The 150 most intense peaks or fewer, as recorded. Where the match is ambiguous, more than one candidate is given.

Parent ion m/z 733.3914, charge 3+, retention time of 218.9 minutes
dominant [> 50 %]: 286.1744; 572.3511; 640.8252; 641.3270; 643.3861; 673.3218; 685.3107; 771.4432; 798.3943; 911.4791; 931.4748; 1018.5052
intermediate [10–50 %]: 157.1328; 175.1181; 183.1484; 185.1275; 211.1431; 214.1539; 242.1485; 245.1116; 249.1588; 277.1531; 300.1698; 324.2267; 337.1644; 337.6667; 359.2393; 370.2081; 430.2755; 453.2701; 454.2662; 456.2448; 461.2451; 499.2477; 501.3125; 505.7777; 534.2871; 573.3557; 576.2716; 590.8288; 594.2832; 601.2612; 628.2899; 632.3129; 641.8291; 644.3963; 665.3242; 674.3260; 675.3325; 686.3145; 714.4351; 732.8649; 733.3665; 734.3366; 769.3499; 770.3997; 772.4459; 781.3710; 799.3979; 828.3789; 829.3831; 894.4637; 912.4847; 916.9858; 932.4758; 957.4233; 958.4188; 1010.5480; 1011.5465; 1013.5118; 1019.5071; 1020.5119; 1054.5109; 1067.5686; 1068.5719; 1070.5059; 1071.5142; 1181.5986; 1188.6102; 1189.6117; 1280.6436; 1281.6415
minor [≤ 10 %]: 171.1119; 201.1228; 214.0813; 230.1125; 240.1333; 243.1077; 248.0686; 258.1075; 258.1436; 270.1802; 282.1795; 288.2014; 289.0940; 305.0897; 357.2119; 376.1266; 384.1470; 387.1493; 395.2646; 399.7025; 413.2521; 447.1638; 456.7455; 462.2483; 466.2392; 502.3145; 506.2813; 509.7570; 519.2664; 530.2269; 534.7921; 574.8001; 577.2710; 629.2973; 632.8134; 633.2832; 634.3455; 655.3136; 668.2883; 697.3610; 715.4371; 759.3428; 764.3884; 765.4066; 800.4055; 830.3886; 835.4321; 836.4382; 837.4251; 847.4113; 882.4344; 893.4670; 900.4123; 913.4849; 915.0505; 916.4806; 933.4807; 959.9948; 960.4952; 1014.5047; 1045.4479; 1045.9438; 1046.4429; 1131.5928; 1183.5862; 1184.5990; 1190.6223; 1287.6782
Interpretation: unassigned
Measured neutral mass: 2197.152 Da

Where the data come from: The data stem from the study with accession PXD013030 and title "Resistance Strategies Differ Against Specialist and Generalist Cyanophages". Digestion enzyme: trypsin. The instrument was Q Exactive, and the fragmentation method was HCD.